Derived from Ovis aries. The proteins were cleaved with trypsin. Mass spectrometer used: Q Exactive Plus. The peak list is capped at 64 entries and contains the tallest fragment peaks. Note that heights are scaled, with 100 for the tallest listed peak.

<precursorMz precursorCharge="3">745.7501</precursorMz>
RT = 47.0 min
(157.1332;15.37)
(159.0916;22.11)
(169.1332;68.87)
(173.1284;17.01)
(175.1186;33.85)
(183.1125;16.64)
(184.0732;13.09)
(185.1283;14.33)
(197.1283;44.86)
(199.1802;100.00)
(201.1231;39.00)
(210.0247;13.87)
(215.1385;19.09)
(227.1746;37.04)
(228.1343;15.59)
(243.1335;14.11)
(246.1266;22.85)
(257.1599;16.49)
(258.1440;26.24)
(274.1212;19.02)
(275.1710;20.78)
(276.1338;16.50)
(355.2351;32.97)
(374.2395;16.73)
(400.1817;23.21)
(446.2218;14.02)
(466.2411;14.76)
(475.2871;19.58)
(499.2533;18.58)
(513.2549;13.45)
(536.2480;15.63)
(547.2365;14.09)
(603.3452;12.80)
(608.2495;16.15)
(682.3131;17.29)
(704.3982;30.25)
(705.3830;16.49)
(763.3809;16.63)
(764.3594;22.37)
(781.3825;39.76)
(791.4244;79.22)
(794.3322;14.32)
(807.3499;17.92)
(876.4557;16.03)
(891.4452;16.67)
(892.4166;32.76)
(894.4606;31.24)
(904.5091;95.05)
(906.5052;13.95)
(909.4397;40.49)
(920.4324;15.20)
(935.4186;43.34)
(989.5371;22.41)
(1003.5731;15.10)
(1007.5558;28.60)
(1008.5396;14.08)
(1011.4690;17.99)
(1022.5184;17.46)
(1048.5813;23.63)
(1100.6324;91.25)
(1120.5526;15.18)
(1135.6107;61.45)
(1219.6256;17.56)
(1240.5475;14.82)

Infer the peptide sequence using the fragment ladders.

The precursor at m/z 745.7501, charge 3+, has a neutral mass of 2234.228 Da.

The y ions, taken from the C-terminus, build up from water plus a proton (19.018):
y2 275.1710: +256.1532 = perhaps K + Q (order unknown)
y3 374.2395: +99.0685 = V
y4 475.2871: +101.0476 = T
y5 603.3452: +128.0581 = Q
y6 704.3982: +101.0530 = T
y7 791.4244: +87.0262 = S
y8 904.5091: +113.0847 = L/I
y9 1003.5731: +99.0640 = V
y10 1100.6324: +97.0593 = P
From the final y ion to the whole peptide (MH+): 1134.60 = a gap of unknown composition

b ions, from the N-terminus, starting at a proton (1.007):
b2 227.1746: +226.1673 = maybe L/I + L/I
b3 355.2351: +128.0605 = Q
b ion 894.4606: +539.2255 = a gap of unknown composition
b ion 1007.5558: +113.0952 = L/I
b ion 1135.6107: +128.0549 = Q

Result: <gap 226.1673>Q<gap 539.2255>LQPVLSTQTV<gap 256.1532>, incomplete where a mass is shown. L is written for L/I.

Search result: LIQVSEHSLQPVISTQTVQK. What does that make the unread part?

The gap of 226.1673 is LI, calculated 226.168.
The gap of 539.2255 is VSEHS, calculated 539.234.
The gap of 256.1532 is QK, calculated 256.154.
The whole peptide comes to 2234.227 Da, against 2234.228 measured.

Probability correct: 99%
Annotation:
* 275.1710 = y2 +QK
* 374.2395 = y3 +V
* 475.2871 = y4 +T
* 603.3452 = y5 +Q
* 704.3982 = y6 +T
* 791.4244 = y7 +S
* 904.5091 = y8 +I
* 1003.5731 = y9 +V
* 1100.6324 = y10 +P
* 227.1746 = b2 +LI
* 355.2351 = b3 +Q
* 894.4606 = b8
* 1007.5558 = b9 +L
* 1135.6107 = b10 +Q
* 257.1599 = y2-H2O
* 258.1440 = y2-NH3
* 876.4557 = b8-H2O
* 989.5371 = b9-H2O
* 199.1802 = a2
* 169.1332 = int PV-CO
* 173.1284 = int SL-CO
* 183.1125 = int SL-H2O
* 197.1283 = int PV
* 201.1231 = int SL
* 228.1343 = int QV
* 466.2411 = int HSLQ